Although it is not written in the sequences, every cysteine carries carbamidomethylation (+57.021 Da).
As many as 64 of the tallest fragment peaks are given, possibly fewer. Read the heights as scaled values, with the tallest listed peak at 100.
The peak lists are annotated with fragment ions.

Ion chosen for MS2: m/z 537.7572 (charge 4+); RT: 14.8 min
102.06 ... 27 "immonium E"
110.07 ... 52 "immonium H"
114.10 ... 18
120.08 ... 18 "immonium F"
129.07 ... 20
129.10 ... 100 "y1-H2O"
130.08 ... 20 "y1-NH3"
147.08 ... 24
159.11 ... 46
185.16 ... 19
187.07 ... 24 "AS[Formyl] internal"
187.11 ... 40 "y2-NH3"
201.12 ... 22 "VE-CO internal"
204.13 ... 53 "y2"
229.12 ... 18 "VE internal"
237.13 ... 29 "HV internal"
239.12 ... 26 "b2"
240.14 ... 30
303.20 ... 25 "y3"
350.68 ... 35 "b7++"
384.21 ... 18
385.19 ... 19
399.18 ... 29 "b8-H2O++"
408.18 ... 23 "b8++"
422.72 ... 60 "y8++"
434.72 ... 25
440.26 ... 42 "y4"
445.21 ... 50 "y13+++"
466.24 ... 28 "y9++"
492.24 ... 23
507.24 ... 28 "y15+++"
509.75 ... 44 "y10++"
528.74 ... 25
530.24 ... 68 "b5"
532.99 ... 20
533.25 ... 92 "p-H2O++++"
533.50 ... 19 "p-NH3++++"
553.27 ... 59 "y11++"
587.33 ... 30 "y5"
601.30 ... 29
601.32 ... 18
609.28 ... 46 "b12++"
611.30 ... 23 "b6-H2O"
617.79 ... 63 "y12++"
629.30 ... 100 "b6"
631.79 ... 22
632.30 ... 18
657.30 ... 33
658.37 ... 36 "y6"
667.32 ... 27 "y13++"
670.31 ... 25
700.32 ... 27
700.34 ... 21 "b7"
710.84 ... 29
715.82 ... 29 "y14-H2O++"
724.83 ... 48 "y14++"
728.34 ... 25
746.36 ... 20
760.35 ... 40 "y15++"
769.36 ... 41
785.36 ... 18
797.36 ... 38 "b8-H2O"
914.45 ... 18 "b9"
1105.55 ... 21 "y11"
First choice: HTFSGVAS[Formyl]VESSSGEAFHVGK [0.90]
Precursor error: +3.6 ppm; Share of listed intensity explained: 73%; Bonds covered: 15 of 20; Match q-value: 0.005; Precursor neutral mass: 2147.000 Da; Residues the ladder does not order: H1-T2, F3-G5, G14-E15, G20-K21

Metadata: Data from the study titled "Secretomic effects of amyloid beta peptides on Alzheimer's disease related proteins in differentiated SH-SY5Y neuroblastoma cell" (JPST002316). The biological source of the sample is Homo sapiens. Conditions of this sample: strain: SH-SY5Y; material: culture medium (secretome); treatment: none; medium: DMEM with 10% FBS; method: nanoLC ZenoTOF 7600 DDA. Enzymatic digestion was performed using trypsin. The fragments were produced by HCD.